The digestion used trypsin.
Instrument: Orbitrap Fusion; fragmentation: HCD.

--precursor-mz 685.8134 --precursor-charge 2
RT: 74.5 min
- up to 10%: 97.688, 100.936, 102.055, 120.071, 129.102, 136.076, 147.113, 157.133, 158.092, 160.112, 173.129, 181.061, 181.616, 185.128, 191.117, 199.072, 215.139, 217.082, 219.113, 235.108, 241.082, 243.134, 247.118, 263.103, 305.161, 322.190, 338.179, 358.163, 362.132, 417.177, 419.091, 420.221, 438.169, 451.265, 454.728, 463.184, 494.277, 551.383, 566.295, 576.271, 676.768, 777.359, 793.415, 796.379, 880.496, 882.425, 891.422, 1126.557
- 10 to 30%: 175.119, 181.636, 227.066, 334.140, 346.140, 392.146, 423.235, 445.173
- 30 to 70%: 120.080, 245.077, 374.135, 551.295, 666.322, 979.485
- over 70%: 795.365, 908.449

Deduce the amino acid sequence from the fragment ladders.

Precursor: m/z 685.8134; charge: 2+; neutral mass: 1369.612 Da.

Stepping through the y ions from the C-terminus, beginning from water plus a proton (19.018):
y1 175.119: +156.101 = R
y2 322.190: +147.071 = F
y3 423.235: +101.045 = T
y4 494.277: +71.042 = A
y5 551.295: +57.018 = G
y6 666.322: +115.027 = D
y7 795.365: +129.043 = E
y8 908.449: +113.084 = L/I
y9 979.485: +71.036 = A
y10 1126.557: +147.072 = F
Interval from the last y ion to the full peptide (MH+): 244.06 = possibly D + E

b series | from N-terminus | start H+ (1.007):
b2 245.077: +244.070 = possibly D + E, or M(+15.99) + P
b3 392.146: +147.069 = F
b4 463.184: +71.038 = A
b5 576.271: +113.087 = L/I

The steps fix [gap 244.070]FALEDGATFR, where a mass stands for residues that they leave open. L stands for leucine or isoleucine, which have the same mass.

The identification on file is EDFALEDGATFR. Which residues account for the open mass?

ED weighs 244.070, for the gap of 244.070.
Peptide mass: 1369.615 Da (calculated).

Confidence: 0.99
Peak identities: 102.055 [a_1]; 120.080 [imm. F]; 157.133 [int(AL-CO)]; 158.092 [y_1-NH3]; 175.119 [y_1]; 185.128 [int(AL)]; 191.117 [int(FA-CO)]; 215.139 [int(LE-CO)]; 217.082 [a_2]; 219.113 [int(FA)]; 227.066 [b_2-H2O]; 235.108 [int(DF-CO)]; 243.134 [int(LE)]; 245.077 [b_2]; 263.103 [int(DF)]; 305.161 [y_2-NH3]; 322.190 [y_2]; 334.140 [int(DFA)]; 358.163 [int(LED)]; 374.135 [b_3-H2O]; 392.146 [b_3]; 423.235 [y_3]; 445.173 [b_4-H2O]; 454.728 [y_8^2]; 463.184 [b_4]; 494.277 [y_4]; 551.295 [y_5]; 576.271 [b_5]; 666.322 [y_6]; 777.359 [y_7-H2O]; 795.365 [y_7]; 891.422 [y_8-NH3]; 908.449 [y_8]; 979.485 [y_9]; 1126.557 [y_10]